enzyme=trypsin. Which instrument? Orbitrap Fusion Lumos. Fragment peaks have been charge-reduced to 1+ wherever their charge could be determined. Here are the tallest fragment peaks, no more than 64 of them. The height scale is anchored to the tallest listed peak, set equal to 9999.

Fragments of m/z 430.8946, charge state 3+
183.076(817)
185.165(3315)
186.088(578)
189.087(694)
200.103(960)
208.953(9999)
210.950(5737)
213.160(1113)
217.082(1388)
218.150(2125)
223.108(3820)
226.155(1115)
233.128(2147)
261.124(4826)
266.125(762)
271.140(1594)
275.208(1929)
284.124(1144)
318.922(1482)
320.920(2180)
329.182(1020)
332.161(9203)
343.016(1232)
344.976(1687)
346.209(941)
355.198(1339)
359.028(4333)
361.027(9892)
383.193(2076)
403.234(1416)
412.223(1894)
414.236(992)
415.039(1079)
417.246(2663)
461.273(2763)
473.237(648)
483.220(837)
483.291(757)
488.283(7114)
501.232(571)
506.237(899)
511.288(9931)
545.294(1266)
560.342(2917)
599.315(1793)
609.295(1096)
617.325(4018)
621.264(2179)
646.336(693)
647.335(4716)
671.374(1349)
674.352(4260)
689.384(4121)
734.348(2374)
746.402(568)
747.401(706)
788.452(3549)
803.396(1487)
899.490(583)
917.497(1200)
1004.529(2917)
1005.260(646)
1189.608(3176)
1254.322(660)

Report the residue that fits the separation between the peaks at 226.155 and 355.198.
Here the gap is 129.043, a match for glutamate (E) with its residue mass of 129.043.

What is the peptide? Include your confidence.
* KPEGVYEAAQAK (99%)

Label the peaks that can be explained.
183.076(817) [?]
185.165(3315) [?]
186.088(578) [?]
189.087(694) [?]
200.103(960) [?]
208.953(9999) [?]
210.950(5737) [?]
213.160(1113) [?]
217.082(1388) [?]
218.150(2125) [y2+]
223.108(3820) [?]
226.155(1115) [b2+]
233.128(2147) [?]
261.124(4826) [?]
266.125(762) [?]
271.140(1594) [int AAQ]
275.208(1929) [?]
284.124(1144) [int PEG]
318.922(1482) [?]
320.920(2180) [?]
329.182(1020) [y3-NH3+]
332.161(9203) [?]
343.016(1232) [?]
344.976(1687) [?]
346.209(941) [y3+]
355.198(1339) [b3+]
359.028(4333) [?]
361.027(9892) [?]
383.193(2076) [int PEGV]
403.234(1416) [?]
412.223(1894) [b4+]
414.236(992) [?]
415.039(1079) [?]
417.246(2663) [y4+]
461.273(2763) [?]
473.237(648) [b9++]
483.220(837) [?]
483.291(757) [a5+]
488.283(7114) [y5+]
501.232(571) [?]
506.237(899) [?]
511.288(9931) [b5+]
545.294(1266) [?]
560.342(2917) [?]
599.315(1793) [y6-H2O+]
609.295(1096) [?]
617.325(4018) [y6+]
621.264(2179) [?]
646.336(693) [?]
647.335(4716) [?]
671.374(1349) [?]
674.352(4260) [b6+]
689.384(4121) [?]
734.348(2374) [?]
746.402(568) [?]
747.401(706) [?]
788.452(3549) [?]
803.396(1487) [b7+]
899.490(583) [?]
917.497(1200) [?]
1004.529(2917) [?]
1005.260(646) [?]
1189.608(3176) [?]
1254.322(660) [?]

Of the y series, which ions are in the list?
y2, y3, y4, y5 and y6.